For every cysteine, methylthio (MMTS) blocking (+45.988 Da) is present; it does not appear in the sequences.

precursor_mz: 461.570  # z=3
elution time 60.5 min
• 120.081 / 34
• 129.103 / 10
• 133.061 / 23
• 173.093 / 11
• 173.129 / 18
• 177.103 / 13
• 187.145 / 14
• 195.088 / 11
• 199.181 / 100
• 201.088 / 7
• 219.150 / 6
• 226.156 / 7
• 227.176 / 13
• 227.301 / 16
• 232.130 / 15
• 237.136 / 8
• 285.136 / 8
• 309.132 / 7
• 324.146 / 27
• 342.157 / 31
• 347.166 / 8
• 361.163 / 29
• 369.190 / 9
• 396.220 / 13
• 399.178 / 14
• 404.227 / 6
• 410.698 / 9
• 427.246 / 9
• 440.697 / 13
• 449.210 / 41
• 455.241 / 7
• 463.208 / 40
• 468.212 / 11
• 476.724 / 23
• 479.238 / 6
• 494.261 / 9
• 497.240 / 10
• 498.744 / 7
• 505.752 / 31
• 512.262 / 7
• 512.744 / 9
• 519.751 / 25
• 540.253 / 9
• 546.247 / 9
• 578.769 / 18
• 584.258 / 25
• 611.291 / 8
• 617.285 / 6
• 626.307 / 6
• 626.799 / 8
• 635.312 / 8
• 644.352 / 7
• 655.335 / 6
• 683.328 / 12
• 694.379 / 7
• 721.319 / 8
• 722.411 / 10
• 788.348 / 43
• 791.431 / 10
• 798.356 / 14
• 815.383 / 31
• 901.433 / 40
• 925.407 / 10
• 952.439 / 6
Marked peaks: 133.061: y(1), 232.130: y(2), 369.190: y(3), 540.253: y(5), 611.291: y(6), 815.383: y(8), 952.439: y(9), 476.724: y(9)^2, 578.769: y(11)^2, 635.312: y(12)^2, 227.176: b(2), 798.356: y(8)-NH3, 468.212: y(9)-NH3^2, 626.799: y(12)-NH3^2, 199.181: a(2), 309.132: GNH internal, 342.157: GFH internal, 399.178: GFHG internal, 455.241: IGFH internal, 120.081: imm(F)
Putative peptide: IIGFHGFAGNHVN
Estimated confidence: almost certain, 99%
PTMs: none
Chemical formula: C64H91N19O16
Calculated mass: 1381.6891 Da
Matched intensity: 38%
Backbone bonds with an ion: 9 of 12
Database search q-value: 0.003
Source protein: Jacalin-related lectin 34 (JAL34, O04310)
Organism: Arabidopsis thaliana
Precursor neutral mass: 1381.688 Da
Termini: one end was not made by the enzyme

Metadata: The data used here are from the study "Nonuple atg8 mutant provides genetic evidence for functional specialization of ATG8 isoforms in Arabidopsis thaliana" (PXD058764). In terms of species, the sample is from Arabidopsis thaliana. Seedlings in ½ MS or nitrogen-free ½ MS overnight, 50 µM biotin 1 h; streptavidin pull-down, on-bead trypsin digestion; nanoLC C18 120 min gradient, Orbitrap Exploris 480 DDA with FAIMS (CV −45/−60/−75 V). Experimental condition: strain: Col-0; material: seedlings, 7-day-old; extract: streptavidin pull-down of biotinylated proteins, on-bead trypsin digest. Enzyme: trypsin. The instrument was Orbitrap Exploris 480, and the fragmentation method was HCD.